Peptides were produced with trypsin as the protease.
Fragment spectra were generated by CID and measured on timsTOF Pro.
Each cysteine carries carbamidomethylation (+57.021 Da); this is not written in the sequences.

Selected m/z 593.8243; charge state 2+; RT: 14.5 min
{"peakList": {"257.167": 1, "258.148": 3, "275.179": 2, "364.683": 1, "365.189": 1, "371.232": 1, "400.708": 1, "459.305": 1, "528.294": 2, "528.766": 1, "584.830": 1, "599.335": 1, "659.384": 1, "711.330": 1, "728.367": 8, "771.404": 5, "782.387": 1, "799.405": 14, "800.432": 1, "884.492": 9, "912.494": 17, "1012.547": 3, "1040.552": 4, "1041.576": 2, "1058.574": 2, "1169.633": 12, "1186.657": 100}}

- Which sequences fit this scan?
  LREEAEALQK
Estimated confidence: 99%

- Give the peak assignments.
  258.148: y(2)-NH3, 275.179: y(2), 364.683: b(6) 2+, 371.232: y(3)-NH3, 459.305: y(4), 584.830: prec-H2O 2+, 659.384: y(6), 728.367: b(6), 771.404: y(7)-NH3, 782.387: b(7)-NH3, 799.405: b(7), 884.492: a(8), 912.494: b(8), 1040.552: b(9), 1186.657: prec

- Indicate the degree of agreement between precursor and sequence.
  The theoretical value, m/z 593.8250, yields a relative error of -1.1 ppm.

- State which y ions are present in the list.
  y2, y4 and y6.

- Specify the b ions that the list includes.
  b6, b7, b8 and b9.

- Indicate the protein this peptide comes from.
  ABC transporter F family member 4 (ABCF4, Q9M1H3), residues 249 to 258; the same sequence is also encoded elsewhere (other genes: 1).